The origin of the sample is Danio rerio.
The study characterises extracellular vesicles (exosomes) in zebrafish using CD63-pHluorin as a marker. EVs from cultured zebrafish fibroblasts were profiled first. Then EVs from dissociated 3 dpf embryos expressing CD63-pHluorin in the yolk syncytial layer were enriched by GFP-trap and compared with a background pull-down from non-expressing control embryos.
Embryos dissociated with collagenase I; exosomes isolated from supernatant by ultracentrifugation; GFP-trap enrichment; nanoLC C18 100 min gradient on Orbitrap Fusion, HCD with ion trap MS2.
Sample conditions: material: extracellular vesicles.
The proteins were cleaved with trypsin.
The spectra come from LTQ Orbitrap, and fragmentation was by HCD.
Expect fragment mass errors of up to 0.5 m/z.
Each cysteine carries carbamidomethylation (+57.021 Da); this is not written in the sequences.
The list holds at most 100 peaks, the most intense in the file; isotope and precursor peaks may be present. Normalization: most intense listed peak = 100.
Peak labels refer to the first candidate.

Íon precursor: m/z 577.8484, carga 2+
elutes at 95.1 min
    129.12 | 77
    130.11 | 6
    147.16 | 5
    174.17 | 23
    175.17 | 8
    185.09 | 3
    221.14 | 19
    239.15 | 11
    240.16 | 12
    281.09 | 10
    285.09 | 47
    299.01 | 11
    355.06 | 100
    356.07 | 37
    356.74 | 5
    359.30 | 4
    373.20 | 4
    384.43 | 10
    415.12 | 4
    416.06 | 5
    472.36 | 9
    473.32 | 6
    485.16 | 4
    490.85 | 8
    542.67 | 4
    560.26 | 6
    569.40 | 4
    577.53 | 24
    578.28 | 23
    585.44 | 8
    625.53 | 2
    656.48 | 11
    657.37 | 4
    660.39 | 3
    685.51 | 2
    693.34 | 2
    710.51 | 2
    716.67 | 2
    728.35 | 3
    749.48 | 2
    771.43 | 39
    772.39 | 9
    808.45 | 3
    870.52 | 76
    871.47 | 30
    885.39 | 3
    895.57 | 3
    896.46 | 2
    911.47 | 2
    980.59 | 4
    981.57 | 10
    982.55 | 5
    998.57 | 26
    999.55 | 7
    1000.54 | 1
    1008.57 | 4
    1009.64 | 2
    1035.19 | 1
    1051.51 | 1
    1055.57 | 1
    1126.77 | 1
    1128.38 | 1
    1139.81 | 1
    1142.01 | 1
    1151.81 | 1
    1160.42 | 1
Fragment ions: 175.17 (y1), 359.30 (y3), 472.36 (y4), 585.44 (y5), 656.48 (y6), 771.43 (y7), 870.52 (y8), 998.57 (y9), 285.09 (b3), 384.43 (b4), 981.57 (y9-NH3), 490.85 (y9-H2O 2+), 129.12 (a2), 657.37 (y6 isotope), 772.39 (y7 isotope), 871.47 (y8 isotope), 982.55 (y9-NH3 isotope), 999.55 (y9 isotope)
Proposed peptide: GVQVDAILALR
Estimated probability: 99%
Close rivals: n/a
Modified residues: none | Chemical formula: C51H91N15O15 | Calculated monoisotopic mass: 1153.6819 Da | Cleavages seen: 8 of 10 | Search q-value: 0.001 | Protein: Vtg2 protein (vtg2, A8WGJ1) | Species: Danio rerio